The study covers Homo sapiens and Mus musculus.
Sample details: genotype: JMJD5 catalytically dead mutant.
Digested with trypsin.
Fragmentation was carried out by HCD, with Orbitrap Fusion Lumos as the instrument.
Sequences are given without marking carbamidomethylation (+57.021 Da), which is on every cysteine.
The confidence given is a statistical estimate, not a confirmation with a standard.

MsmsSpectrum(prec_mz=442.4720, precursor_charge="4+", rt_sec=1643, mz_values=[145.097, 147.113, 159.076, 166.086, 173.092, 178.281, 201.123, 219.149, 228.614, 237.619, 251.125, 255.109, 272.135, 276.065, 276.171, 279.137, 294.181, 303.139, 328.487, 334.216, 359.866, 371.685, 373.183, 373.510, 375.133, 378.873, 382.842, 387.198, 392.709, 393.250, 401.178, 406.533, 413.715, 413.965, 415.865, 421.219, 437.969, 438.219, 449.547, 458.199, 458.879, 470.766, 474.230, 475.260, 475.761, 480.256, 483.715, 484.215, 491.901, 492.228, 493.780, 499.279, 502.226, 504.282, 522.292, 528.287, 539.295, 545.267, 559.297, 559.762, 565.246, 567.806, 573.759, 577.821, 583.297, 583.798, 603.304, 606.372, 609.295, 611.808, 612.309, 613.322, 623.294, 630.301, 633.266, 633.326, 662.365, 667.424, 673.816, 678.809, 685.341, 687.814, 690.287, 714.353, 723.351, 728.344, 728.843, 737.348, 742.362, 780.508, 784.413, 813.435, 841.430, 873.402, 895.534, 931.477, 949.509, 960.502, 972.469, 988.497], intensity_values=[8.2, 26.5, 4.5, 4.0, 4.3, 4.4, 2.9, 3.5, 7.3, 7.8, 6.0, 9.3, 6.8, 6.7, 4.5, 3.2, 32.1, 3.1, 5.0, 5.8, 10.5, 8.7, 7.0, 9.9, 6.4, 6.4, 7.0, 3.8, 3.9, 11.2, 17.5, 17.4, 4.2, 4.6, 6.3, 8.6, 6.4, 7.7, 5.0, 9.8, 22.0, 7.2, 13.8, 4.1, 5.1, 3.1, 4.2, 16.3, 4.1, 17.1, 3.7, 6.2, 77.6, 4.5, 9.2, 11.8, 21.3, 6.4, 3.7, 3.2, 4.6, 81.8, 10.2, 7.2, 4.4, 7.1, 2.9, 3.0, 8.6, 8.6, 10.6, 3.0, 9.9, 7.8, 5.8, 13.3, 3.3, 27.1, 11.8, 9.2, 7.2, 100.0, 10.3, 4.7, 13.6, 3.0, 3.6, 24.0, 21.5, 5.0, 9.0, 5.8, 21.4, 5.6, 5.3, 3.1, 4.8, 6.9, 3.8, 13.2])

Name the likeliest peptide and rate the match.
DRETMGHRYVEVFK, very high, 99%

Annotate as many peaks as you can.
687.814 -> b11 2+, 567.806 -> y9 2+, 502.226 -> b4, 294.181 -> y2, 147.113 -> y1, 737.348 -> b12 2+, 458.879 -> b11 3+, 539.295 -> y8 2+, 401.178 -> b3, 492.228 -> b8 2+, 484.215 -> b4-H2O, 474.230 -> a4, 633.326 -> y10 2+, 393.250 -> y3, 359.866 -> y8 3+, 690.287 -> b6, 573.759 -> b9 2+, 623.294 -> b10 2+, 255.109 -> b2-NH3, 678.809 -> b11-H2O 2+, 522.292 -> y4, 438.219 -> prec-NH3 4+, 470.766 -> y7 2+, 373.183 -> a3, 382.842 -> b9 3+, 272.135 -> b2, 437.969 -> prec-H2O 4+, 378.873 -> y9 3+, 415.865 -> b10 3+, 633.266 -> b5, 328.487 -> b8 3+, 413.965 -> y13 4+ M+1, 565.246 -> b9-NH3 2+, 276.171 -> y2-H2O, 504.282 -> y4-H2O, 483.715 -> b8-NH3 2+, 413.715 -> y13 4+, 491.901 -> b12 3+, 387.198 -> int(RET), 559.297 -> y9-NH3 2+, 728.843 -> b12-H2O 2+ M+1, 728.344 -> b12-H2O 2+